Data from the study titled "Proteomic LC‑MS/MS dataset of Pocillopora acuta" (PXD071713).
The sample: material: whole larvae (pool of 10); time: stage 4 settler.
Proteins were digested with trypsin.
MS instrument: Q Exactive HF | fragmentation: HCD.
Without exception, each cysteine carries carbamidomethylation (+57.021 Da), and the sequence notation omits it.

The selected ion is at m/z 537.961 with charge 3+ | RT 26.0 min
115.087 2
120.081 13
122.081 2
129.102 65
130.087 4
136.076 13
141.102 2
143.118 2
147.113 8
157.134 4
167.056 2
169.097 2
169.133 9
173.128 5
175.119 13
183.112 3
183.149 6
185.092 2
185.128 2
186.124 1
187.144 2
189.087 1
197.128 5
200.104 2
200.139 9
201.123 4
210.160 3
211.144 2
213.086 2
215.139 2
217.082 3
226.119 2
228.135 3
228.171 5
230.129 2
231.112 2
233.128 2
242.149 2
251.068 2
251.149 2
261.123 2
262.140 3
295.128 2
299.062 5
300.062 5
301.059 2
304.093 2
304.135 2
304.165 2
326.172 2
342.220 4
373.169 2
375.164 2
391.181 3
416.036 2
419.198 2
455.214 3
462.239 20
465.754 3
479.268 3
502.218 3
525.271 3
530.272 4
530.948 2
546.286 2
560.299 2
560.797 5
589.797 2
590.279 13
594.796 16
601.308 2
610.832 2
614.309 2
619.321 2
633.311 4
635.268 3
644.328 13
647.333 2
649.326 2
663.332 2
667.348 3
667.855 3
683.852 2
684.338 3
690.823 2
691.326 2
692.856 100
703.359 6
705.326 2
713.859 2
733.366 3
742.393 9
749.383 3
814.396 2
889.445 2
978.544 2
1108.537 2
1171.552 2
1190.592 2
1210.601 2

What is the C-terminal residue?
Arginine [R].

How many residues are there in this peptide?
It contains 13 residues.

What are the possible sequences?
KVPVEEVEEEIRR
Probability correct: 99%
Could also be: none

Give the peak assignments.
175.119  y1
465.754  y7^2
530.272  y8^2
594.796  y9^2
644.328  y10^2
692.856  y11^2
462.239  y11^3
742.393  y12^2
228.171  b2
1171.552  y9-17
683.852  y11-18^2
684.338  y11-17^2
210.160  b2-18
211.144  b2-17
326.172  PVE internal
455.214  PVEE internal